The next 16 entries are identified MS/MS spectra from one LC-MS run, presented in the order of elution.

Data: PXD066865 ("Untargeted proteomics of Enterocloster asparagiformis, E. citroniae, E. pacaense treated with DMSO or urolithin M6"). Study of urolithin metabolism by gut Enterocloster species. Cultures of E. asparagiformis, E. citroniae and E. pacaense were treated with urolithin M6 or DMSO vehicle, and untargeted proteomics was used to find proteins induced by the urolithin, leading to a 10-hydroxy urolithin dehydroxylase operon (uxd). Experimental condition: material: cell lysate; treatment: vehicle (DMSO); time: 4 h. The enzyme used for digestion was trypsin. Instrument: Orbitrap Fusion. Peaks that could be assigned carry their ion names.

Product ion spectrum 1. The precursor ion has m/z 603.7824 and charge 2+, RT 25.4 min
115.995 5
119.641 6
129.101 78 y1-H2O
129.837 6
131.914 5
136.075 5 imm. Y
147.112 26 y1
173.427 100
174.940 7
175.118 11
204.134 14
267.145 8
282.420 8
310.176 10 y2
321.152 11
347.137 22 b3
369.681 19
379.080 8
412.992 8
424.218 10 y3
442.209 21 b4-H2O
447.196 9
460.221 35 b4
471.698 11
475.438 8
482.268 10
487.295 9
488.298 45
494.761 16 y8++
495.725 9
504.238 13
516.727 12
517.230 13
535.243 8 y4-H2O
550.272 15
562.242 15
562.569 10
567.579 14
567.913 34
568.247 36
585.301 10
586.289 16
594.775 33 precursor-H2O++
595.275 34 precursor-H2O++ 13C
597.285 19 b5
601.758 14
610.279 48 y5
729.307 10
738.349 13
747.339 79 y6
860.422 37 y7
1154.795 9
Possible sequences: {"C[+58.0055]GKIHGENYK": "90%"}

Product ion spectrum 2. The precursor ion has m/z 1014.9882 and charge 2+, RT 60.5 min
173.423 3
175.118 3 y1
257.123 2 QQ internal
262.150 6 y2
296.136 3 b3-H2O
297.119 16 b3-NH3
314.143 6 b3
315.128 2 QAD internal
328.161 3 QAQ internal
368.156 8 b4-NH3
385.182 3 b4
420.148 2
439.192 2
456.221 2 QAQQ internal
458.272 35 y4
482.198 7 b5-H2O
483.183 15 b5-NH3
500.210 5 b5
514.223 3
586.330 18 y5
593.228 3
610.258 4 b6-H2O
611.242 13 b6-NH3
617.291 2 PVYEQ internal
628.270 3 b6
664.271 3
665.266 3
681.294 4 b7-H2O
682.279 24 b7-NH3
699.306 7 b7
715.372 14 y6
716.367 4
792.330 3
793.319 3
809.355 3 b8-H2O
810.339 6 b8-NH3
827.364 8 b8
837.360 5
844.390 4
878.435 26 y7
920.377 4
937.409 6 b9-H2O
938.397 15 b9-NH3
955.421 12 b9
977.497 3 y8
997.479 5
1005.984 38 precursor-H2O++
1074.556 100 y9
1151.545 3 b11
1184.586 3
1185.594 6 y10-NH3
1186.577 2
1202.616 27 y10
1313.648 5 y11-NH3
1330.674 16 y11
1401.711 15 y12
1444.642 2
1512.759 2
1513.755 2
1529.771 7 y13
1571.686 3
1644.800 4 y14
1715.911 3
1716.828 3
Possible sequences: {"QGQADQAQQPVYEQPVSR": "99%"}
Mods: none
Protein match: Zinc-ribbon domain-containing protein (CLOSTASPAR_02760, C0D0H4)

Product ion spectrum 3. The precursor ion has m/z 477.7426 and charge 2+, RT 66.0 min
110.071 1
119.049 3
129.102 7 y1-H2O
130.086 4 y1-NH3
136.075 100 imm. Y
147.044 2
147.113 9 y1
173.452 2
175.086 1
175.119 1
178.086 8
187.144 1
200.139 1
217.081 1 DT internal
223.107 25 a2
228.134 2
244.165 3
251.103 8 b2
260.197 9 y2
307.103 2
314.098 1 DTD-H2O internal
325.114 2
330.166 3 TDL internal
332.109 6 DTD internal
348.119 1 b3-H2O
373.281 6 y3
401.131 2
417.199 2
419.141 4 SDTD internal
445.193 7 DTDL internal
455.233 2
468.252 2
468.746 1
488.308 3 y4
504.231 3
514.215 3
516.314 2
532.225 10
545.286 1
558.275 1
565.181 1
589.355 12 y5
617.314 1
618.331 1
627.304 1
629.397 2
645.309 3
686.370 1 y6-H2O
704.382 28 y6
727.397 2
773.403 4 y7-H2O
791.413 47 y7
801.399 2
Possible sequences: {"YSDTDLIK": "99%"}
Mods: none
Protein match: Anaerobic sulfite reductase subunit AsrA (asrA, A0ABV1DC28)

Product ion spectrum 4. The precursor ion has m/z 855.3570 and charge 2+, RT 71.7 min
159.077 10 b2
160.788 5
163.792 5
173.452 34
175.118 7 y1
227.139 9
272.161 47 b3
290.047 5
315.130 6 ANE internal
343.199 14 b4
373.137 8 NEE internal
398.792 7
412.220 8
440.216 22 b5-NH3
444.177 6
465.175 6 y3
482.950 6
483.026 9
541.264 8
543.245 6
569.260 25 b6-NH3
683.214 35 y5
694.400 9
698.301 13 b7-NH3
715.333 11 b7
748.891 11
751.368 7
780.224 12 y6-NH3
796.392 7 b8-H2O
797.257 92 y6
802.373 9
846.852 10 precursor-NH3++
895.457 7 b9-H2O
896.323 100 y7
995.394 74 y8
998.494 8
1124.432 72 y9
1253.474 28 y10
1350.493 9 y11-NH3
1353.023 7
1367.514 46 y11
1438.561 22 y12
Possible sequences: {"TGLANEEVVNGC[+58.0055]C[+58.0055]ER": "90%"}

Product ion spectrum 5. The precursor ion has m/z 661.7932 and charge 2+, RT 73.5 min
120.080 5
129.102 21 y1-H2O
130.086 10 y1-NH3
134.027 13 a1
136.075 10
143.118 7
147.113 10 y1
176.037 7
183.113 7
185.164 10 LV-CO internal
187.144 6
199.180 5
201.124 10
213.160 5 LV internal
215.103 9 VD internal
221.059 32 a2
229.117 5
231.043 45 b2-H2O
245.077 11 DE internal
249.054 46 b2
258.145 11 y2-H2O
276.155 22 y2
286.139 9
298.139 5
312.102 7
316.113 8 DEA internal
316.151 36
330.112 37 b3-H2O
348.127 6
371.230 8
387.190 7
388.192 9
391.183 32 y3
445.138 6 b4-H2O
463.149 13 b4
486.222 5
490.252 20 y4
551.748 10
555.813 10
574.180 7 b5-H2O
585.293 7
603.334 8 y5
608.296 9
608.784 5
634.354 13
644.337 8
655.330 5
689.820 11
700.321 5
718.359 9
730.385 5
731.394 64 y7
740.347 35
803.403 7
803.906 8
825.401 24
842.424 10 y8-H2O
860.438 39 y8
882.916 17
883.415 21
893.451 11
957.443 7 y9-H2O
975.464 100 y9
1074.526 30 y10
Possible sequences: {"C[+58.0055]SVDEAGLVDEK": "90%"}
Protein match: Glucose PTS transporter subunit IIA (WMQ36_09650, A0ABV1D808)

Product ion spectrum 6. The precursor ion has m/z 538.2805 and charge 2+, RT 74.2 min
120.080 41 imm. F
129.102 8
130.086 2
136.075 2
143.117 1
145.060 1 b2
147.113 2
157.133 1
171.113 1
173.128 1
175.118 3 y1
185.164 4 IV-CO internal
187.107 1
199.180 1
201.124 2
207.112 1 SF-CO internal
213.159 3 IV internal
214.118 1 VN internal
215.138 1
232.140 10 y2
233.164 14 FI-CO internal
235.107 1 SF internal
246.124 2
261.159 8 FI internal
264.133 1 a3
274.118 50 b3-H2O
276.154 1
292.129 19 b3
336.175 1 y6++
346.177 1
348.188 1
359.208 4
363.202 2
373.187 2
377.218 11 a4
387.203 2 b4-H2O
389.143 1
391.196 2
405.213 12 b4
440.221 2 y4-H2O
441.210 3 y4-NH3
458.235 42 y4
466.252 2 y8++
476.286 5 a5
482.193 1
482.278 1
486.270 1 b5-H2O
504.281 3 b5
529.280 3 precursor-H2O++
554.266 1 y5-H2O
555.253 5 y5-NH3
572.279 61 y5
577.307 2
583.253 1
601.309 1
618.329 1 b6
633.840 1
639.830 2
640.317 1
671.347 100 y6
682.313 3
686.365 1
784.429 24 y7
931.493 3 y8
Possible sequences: {"GSFIVNPEGR": "99%"}
Mods: none
Protein match: Alkyl hydroperoxide reductase C (ahpC, A0ABV1DC59)

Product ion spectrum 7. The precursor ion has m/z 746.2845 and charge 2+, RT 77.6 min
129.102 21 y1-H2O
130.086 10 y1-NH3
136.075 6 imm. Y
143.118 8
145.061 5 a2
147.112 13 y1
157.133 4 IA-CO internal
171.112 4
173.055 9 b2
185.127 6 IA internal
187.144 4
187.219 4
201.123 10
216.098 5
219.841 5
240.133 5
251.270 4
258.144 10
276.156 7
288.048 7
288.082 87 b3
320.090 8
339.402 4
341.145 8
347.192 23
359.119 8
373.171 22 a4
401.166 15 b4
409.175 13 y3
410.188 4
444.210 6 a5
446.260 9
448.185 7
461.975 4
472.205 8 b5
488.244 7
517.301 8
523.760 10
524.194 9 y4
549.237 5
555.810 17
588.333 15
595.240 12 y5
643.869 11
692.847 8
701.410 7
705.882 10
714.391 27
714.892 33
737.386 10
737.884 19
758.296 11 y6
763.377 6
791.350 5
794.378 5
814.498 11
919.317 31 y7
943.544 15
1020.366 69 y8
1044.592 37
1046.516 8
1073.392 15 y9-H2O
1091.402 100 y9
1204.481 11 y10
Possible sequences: {"DGDIATC[+58.0055]YADC[+58.0055]TK": "90%"}
Protein match: UDP-glucose 4-epimerase (galE, C0D9F1)

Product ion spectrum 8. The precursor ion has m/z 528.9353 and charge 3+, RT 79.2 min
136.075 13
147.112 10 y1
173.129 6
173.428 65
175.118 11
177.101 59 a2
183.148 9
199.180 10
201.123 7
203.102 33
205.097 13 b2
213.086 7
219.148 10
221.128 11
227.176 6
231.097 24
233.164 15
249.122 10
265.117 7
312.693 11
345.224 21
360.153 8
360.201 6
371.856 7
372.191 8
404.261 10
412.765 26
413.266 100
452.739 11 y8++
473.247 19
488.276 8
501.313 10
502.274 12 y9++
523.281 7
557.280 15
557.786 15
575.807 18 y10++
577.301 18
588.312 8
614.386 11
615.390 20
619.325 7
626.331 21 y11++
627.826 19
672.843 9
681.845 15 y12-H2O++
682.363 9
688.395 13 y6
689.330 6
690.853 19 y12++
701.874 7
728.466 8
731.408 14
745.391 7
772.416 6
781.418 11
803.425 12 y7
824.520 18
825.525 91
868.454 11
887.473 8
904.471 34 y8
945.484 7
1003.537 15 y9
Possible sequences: {"GFETFVTDGQKVEK": "99%"}
Mods: none

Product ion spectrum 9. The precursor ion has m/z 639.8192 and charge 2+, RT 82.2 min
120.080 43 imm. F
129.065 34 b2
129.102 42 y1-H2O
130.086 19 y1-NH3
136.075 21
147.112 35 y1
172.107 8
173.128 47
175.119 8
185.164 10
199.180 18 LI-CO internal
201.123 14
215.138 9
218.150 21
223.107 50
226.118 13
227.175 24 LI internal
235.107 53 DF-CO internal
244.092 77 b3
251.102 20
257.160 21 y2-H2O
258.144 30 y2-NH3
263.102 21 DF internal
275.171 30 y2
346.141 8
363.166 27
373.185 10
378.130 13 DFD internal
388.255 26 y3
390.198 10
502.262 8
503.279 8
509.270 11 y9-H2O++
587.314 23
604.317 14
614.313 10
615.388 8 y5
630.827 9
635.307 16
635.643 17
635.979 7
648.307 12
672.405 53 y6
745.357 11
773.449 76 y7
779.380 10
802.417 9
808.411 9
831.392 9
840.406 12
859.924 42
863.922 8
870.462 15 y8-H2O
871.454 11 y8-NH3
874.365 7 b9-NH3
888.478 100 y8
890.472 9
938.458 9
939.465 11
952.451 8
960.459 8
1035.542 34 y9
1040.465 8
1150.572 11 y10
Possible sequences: {"GADFDTGNLIQK": "99%"}
Mods: none

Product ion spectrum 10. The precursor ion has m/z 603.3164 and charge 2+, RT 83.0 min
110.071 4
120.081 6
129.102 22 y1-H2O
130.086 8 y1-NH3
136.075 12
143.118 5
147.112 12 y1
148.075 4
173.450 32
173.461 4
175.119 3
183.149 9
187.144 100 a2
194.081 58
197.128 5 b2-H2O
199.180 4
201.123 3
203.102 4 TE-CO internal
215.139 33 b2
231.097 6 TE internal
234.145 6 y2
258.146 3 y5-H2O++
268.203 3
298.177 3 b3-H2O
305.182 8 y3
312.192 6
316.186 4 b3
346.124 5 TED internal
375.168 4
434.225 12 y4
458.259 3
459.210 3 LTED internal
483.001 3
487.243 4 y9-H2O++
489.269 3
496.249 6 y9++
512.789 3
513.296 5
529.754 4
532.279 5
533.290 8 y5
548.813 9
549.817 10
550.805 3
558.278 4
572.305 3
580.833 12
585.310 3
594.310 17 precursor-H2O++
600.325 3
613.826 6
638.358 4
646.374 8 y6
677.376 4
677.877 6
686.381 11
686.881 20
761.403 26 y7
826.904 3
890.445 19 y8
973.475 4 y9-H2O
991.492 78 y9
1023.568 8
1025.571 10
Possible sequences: {"TLTEDLVEASK": "99%"}
Mods: none

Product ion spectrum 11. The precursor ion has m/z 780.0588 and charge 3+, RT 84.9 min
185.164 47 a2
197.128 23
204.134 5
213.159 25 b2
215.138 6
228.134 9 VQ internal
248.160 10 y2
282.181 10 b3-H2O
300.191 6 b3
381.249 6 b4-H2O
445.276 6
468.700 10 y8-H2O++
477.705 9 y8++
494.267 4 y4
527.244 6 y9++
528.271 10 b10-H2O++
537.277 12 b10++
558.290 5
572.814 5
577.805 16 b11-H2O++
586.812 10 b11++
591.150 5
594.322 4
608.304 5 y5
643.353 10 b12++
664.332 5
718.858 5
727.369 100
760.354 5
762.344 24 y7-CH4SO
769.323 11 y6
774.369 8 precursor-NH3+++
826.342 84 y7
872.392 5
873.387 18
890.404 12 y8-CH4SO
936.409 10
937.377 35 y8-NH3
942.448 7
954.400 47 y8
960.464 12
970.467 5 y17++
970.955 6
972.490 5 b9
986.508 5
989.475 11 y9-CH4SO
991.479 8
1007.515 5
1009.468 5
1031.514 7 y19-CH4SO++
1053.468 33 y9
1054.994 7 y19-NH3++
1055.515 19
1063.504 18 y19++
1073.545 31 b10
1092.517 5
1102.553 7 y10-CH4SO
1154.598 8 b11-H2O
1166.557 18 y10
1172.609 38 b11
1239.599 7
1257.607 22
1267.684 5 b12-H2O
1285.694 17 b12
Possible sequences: {"VISVDTKNDTVLVQGC[+58.0055]NM[+15.9949]VTK": "90%"}
Protein match: Large ribosomal subunit protein uL24 (rplX, C0CVH5)

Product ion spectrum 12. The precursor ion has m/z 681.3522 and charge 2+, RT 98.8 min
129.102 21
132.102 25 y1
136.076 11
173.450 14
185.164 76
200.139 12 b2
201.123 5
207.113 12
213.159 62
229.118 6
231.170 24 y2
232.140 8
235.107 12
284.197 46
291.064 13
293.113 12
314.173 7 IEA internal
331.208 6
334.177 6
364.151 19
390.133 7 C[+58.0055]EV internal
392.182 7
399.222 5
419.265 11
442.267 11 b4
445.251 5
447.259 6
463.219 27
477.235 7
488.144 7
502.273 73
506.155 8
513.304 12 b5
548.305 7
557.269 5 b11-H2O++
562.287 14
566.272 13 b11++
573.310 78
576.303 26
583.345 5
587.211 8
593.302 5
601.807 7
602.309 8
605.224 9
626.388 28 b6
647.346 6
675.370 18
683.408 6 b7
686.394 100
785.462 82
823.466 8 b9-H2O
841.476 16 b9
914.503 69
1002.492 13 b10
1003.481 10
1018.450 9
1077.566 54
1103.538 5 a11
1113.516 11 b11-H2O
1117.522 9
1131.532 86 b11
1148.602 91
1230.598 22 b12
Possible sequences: {"AKIEALGGTC[+58.0055]EVI": "90%"}
Protein match: Large ribosomal subunit protein uL15 (rplO, C0CVG8)
Probably mixed in: IVAYEVIAGNVGR/2 at m/z 680.88, with 213.16 -> b2, 232.14 -> y2, 284.20 -> b3, 331.21 -> y3, 445.25 -> y4, 447.26 -> b4, 502.27 -> y5, 573.31 -> y6, 576.30 -> b5, 675.37 -> b6, 686.39 -> y7, 785.46 -> y8, 914.50 -> y9, 1077.57 -> y10, 1148.60 -> y11

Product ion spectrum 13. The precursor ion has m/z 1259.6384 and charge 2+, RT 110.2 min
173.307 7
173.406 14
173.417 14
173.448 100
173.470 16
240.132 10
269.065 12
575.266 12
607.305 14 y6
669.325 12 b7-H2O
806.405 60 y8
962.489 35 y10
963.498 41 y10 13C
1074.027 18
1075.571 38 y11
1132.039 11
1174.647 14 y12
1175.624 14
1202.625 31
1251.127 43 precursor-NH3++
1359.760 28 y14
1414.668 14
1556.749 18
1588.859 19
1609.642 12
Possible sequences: {"DSGINSIEDLDGKVIGVAQGSTSQK": "90%"}
Mods: none
Protein match: ABC transporter, substrate-binding protein, family 3 (CLOSTASPAR_00467, C0CU18)

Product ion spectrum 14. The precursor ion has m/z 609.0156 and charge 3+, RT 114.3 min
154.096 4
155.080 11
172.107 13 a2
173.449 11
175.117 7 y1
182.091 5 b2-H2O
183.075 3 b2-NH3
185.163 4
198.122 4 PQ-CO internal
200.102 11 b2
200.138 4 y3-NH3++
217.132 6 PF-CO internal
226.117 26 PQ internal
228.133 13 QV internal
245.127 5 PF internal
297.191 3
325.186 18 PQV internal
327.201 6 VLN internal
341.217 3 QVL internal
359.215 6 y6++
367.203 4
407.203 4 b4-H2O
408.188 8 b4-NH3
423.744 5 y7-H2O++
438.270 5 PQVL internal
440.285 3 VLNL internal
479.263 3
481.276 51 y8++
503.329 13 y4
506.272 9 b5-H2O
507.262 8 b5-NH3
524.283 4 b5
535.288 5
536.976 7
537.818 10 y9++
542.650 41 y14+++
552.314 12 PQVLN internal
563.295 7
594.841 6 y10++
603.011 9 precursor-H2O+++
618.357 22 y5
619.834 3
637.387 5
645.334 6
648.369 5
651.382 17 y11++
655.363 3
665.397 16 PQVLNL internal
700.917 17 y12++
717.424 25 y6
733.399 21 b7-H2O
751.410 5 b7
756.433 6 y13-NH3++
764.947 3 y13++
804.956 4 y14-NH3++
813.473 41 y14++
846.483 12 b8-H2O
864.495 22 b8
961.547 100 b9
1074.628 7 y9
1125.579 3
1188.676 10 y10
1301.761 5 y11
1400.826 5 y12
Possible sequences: {"QAPQVLNLPFVDSIKR": "99%"}
Mods: none

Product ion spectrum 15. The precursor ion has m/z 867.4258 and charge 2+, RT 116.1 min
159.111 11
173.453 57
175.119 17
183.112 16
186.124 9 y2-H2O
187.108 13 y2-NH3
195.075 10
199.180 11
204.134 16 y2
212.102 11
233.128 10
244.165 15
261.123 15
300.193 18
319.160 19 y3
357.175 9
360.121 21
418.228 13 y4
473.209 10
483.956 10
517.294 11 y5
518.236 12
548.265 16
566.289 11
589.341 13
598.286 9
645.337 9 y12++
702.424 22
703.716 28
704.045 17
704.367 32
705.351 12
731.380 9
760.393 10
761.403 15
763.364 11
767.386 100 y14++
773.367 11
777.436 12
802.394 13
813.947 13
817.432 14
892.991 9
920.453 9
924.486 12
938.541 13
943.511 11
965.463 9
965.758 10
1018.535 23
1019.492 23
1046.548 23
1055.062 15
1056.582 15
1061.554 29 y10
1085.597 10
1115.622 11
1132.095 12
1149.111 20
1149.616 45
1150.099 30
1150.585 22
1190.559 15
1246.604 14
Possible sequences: {"EAPM[+15.9949]DISNVMLVVDGK": "85%"}
Mods: oxidation on M4
Protein match: Large ribosomal subunit protein uL24 (rplX, C0CVH5)

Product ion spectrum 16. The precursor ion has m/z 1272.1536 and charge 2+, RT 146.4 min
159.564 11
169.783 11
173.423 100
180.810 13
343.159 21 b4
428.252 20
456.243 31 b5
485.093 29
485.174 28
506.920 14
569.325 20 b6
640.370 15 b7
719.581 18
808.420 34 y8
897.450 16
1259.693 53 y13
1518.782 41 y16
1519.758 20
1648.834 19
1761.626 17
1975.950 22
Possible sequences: {"AGVDIIAQQEGSDPAAVIYDAVAAAK": "90%"}
Mods: none